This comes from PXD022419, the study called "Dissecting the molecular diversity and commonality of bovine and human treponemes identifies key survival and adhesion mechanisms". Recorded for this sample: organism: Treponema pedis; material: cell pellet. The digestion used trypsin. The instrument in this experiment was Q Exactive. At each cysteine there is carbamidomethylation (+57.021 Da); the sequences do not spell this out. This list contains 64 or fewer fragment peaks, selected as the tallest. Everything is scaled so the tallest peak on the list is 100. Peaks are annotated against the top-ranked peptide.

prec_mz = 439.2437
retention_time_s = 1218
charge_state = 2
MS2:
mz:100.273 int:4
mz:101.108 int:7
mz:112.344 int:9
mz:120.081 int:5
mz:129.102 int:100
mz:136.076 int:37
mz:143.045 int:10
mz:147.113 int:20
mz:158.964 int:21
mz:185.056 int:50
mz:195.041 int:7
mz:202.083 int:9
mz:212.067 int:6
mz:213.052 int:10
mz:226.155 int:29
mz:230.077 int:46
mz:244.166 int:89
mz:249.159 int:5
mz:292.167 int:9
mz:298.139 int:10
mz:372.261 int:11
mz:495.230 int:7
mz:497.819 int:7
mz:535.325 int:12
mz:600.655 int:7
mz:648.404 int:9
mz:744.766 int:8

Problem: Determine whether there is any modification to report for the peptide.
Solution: Modifications to report: none.

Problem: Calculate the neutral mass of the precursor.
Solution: Using (m/z − 1.00728) × 2, the mass is 876.473 Da.

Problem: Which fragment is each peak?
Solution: 129.102 y(1)-H2O | 244.166 y(2) | 230.077 b(2) | 136.076 imm. Y | 226.155 y(2)-H2O | 147.113 y(1) | 535.325 y(4) | 372.261 y(3) | 213.052 b(2)-NH3 | 648.404 y(5) | 292.167 internal YK | 202.083 a(2) | 101.108 imm. K | 212.067 b(2)-H2O

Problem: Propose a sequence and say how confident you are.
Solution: DNLYKPK
P(correct): 99%

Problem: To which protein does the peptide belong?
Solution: Filament protein A (cfpA, S6A2D1, Treponema pedis), residues 105 to 111.